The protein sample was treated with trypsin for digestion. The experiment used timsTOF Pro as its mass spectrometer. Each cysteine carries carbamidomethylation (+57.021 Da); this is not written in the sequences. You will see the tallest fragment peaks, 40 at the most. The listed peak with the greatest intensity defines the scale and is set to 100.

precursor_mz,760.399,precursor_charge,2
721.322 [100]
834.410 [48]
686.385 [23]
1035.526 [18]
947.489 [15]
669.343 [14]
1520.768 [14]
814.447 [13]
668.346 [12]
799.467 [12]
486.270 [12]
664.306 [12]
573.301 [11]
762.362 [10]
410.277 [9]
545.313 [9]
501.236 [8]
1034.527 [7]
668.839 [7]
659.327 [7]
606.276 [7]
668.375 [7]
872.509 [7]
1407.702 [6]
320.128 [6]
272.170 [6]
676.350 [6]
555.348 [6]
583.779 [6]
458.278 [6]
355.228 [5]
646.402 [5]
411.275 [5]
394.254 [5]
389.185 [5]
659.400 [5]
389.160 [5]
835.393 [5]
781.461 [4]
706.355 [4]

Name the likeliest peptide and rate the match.
  IALGMSLLGYDNPR (confidence 0.99)

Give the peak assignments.
272.170,y_2
355.228,b_4
389.185,internal LGMS
458.278,a_5
486.270,b_5
501.236,y_4
573.301,b_6
659.327,y_12-H2O++
664.306,y_5
668.346,y_12++
668.375,b_7-H2O
686.385,b_7
721.322,y_6
781.461,b_8-H2O
799.467,b_8
834.410,y_7
947.489,y_8
1034.527,y_9